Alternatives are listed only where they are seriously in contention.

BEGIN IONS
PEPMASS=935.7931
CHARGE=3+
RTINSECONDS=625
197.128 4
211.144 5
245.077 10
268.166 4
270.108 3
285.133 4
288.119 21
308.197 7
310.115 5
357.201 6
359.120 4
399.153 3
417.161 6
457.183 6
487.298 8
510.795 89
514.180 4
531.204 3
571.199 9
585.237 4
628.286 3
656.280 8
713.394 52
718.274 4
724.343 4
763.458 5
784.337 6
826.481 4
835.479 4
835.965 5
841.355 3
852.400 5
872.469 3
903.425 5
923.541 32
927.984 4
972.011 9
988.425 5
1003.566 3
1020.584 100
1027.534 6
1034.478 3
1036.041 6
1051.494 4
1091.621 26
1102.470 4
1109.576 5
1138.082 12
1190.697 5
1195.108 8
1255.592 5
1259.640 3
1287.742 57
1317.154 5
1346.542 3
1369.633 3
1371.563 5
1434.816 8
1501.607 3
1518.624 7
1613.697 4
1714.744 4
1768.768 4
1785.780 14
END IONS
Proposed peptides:
- TADENGFQAQGDHFPVAPPIPEAIQR - 0.99
PTMs: none; Chemical formula: C124H185N35O40; Calculated mass: 2804.3518 Da; Mass error: +2.0 ppm; Explained intensity: 88%; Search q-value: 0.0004; Specificity: one end was not made by the enzyme
Fragment matches: {"PV internal": 197.13, "PI internal": 211.14, "DE internal": 245.08, "PVA internal": 268.17, "b3-H2O": 270.11, "HF internal": 285.13, "b3": 288.12, "PPI internal": 308.20, "GDH internal": 310.12, "y6^2": 357.20, "DEN internal": 359.12, "b4-H2O": 399.15, "b4": 417.16, "GDHF internal": 457.18, "y4": 487.30, "y9^2": 510.80, "b5-NH3": 514.18, "b5": 531.20, "b6-NH3": 571.20, "y6": 713.39, "b7-NH3": 718.27, "y7": 826.48, "y16^2": 872.47, "y8": 923.54, "y17-NH3^2": 927.98, "y18^2": 972.01, "y9-NH3": 1003.57, "y9": 1020.58, "y19-NH3^2": 1027.53, "y19^2": 1036.04, "y10": 1091.62, "y20^2": 1109.58, "y21^2": 1138.08, "y11": 1190.70, "y22^2": 1195.11, "y23^2": 1259.64, "y12": 1287.74, "y24^2": 1317.15, "b13": 1371.56, "y13": 1434.82, "b14-NH3": 1501.61, "b14": 1518.62, "b16": 1714.74, "b17-NH3": 1768.77, "b17": 1785.78}

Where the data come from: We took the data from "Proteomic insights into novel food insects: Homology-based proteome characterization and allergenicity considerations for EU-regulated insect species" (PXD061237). Experimental condition: material: dried whole insect powder. The enzyme used for digestion was trypsin. The instrument was Q Exactive HF.